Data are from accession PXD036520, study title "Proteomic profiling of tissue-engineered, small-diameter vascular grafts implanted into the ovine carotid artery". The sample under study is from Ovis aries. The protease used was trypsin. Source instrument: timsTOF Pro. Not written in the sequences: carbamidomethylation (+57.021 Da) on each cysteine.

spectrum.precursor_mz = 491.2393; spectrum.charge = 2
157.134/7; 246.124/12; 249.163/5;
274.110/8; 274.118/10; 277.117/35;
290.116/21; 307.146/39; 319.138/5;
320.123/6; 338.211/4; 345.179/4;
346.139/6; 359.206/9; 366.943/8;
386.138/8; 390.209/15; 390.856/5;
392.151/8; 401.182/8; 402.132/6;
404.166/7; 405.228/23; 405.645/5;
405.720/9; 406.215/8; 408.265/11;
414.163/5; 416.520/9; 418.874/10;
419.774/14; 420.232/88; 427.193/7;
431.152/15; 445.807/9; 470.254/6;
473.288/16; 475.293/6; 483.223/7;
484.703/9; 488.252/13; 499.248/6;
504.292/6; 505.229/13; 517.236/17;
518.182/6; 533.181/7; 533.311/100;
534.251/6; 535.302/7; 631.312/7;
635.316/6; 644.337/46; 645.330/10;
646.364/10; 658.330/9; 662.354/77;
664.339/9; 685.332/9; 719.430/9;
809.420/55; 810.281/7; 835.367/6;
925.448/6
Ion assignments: 307.146 is y2 +CK, 420.232 is y3 +L, 533.311 is y4 +L, 662.354 is y5 +E, 809.420 is y6 +F, 320.123 is b3 +GDF, 835.367 is b7, 290.116 is y2-NH3, 644.337 is y5-H2O, 645.330 is y5-NH3, 431.152 is b4-H2O, 277.117 is internal FE, 505.229 is internal DFEL
Call: GDFELLCK
Match probability: 0.99
Modifications: only the fixed ones | Formula: C43H68N10O14S | Intensity explained: 54%